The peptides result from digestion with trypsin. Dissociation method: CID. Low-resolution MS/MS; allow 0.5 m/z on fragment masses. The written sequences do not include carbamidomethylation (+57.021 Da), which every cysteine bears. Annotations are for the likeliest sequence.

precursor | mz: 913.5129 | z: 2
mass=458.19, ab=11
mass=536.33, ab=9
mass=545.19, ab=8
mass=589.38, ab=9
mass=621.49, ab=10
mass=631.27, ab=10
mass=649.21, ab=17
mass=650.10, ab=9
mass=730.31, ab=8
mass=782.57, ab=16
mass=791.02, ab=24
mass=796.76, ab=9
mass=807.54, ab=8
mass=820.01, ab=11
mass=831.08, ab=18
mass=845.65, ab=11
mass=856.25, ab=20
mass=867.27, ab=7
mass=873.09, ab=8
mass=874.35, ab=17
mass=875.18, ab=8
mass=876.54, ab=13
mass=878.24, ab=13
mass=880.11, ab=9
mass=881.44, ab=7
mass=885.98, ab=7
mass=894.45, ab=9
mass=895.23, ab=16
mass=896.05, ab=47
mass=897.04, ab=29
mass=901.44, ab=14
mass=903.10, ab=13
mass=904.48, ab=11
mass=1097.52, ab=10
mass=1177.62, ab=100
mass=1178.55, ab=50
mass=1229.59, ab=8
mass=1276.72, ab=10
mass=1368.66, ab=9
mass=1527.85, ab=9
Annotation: 458.19 -> y4+, 782.57 -> y8+, 1177.62 -> y12+, 589.38 -> y12++, 1276.72 -> y13+ +V, 649.21 -> b5+, 1368.66 -> b13+, 631.27 -> b5-H2O+, 904.48 -> precursor-H2O++, 650.10 -> b5+ iso1, 1178.55 -> y12+ iso1
Plausible peptides: {"WLSYVPANIGGPLPITK": "high, 90%"}
Modified residues: none | Molecular formula: C88H136N20O22 | Monoisotopic mass: 1825.0138 Da | Intensity explained: 40% | Observed mass: 1825.011 Da | Stretches of unproven order: W1-Y4, P6-I9, G10-L13, P14-K17